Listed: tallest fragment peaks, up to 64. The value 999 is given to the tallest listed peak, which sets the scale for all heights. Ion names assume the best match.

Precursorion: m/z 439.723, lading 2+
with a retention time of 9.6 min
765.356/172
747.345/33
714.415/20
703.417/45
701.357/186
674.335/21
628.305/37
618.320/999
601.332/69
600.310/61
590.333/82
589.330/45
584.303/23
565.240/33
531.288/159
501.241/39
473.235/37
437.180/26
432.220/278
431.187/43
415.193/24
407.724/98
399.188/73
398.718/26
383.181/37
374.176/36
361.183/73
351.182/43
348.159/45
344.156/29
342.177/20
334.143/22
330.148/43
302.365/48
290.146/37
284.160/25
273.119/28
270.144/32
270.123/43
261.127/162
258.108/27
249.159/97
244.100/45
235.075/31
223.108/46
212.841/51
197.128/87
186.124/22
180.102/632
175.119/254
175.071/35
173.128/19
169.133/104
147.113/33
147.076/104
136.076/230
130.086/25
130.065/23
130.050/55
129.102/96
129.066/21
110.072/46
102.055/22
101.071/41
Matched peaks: 175.119 y1, 290.146 y2, 361.183 y3, 432.220 y4, 531.288 y5, 618.320 y6, 765.356 y7, 383.181 y7^2+, 261.127 b2, 348.159 b3, 273.119 y2-NH3, 344.156 y3-NH3, 415.193 y4-NH3, 600.310 y6-H2O, 701.357 y7-CH4SO, 747.345 y7-H2O, 351.182 y7-CH4SO^2+, 374.176 y7-H2O^2+, 197.128 b2-CH4SO, 284.160 b3-CH4SO, 330.148 b3-H2O, 407.724 prec-CH4SO^2+, 235.075 int. M[Oxidation]S, 258.108 int. AAD, 334.143 int. M[Oxidation]SV
Interpretation: IM[Oxidation]SVAADR, probability 99%
PTMs: oxidation on M2; Chemical formula: C35H63N11O13S; Share of listed intensity explained: 54%; Cleavages seen: 7 of 7; Stretches of unproven order: none

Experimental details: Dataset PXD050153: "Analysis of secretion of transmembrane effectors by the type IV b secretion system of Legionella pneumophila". The sample under study is from Legionella pneumophila. The study asks how transmembrane-domain effectors of Legionella pneumophila are secreted by the type IVb (Dot/Icm) secretion system. Bacterial crude membranes were separated on a sucrose density gradient into 12 fractions, and fractions were analysed by in-gel digestion and LC-MS/MS to profile effector localisation. Some inner membrane samples were urea-extracted before analysis. Protease: trypsin. How were the spectra acquired? On Q Exactive, using HCD.